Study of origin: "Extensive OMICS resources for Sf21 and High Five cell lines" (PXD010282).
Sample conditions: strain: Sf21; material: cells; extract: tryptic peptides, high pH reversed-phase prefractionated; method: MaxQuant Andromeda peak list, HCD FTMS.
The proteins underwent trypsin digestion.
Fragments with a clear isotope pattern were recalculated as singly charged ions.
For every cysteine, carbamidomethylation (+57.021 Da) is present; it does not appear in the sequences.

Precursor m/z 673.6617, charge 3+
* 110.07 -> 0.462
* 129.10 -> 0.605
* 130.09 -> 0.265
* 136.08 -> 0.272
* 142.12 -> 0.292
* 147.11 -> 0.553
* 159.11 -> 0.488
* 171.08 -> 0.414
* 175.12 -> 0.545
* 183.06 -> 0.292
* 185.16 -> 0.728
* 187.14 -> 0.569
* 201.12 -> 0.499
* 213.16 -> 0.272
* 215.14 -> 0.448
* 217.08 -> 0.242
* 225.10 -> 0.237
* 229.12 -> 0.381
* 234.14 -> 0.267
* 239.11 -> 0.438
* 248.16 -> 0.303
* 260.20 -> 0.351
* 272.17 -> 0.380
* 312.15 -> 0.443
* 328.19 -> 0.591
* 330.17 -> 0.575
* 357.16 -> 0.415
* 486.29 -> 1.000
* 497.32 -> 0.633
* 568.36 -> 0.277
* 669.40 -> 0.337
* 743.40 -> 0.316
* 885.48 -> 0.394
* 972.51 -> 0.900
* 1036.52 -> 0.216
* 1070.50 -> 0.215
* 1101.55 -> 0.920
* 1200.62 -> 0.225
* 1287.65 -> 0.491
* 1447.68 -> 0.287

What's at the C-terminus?
Arginine, R.

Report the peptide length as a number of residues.
18 residues.

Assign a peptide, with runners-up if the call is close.
ITDLECSVESSETAPKPR
Conf.: 0.99

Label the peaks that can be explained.
y10 (1101.55) | y9 (972.51) | y4 (497.32) | b3 (330.17) | a2 (187.14) | y1 (175.12) | DL-CO internal (201.12) | y12 (1287.65) | b2 (215.14) | b3-H2O (312.15) | y8 (885.48) | DL internal (229.12) | y2 (272.17) | y6 (669.40) | y13 (1447.68) | y5 (568.36) | TD internal (217.08) | y11 (1200.62)

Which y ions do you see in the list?
y1, y2, y4, y5, y6, y8, y9, y10, y11, y12 and y13.

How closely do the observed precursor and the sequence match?
Against the calculated m/z of 673.6615, the error is +0.3 ppm.

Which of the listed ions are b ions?
b2 and b3.